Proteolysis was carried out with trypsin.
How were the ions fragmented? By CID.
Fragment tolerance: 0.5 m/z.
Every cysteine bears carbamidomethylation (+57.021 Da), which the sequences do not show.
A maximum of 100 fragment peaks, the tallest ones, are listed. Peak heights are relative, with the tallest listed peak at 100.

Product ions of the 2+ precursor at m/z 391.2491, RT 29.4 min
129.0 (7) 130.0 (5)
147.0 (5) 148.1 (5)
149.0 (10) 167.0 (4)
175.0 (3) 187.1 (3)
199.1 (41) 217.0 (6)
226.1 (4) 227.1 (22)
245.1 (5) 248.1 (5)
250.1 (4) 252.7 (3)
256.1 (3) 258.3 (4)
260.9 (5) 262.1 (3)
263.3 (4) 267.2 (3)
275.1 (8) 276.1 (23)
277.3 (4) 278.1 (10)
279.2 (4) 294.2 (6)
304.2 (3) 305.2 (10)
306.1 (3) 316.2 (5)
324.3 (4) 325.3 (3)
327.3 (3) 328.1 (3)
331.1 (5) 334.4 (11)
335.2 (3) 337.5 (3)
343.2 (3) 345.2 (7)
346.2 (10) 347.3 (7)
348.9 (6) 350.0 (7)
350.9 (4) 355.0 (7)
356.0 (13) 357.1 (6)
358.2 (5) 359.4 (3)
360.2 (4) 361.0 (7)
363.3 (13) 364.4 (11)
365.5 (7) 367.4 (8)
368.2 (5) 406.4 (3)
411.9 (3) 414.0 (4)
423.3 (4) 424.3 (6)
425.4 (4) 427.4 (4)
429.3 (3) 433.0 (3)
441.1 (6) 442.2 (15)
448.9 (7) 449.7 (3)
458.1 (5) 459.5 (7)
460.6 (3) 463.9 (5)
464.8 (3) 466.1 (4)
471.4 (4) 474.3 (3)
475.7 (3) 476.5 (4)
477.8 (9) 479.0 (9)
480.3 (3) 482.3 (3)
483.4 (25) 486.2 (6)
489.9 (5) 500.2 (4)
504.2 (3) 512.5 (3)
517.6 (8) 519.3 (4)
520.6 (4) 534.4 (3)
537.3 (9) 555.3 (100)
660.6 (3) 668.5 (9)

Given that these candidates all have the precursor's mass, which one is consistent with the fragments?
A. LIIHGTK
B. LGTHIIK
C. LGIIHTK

It's A: LIIHGTK. Matched b and y ions stand at 12 for A, 6 for B and 8 for C.

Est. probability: 99%
Peak identities: 147.0 y1 | 248.1 y2 | 305.2 y3 | 442.2 y4 | 555.3 y5 | 278.1 y5^2+ | 668.5 y6 | 227.1 b2 | 534.4 b5 | 537.3 y5-H2O | 199.1 a2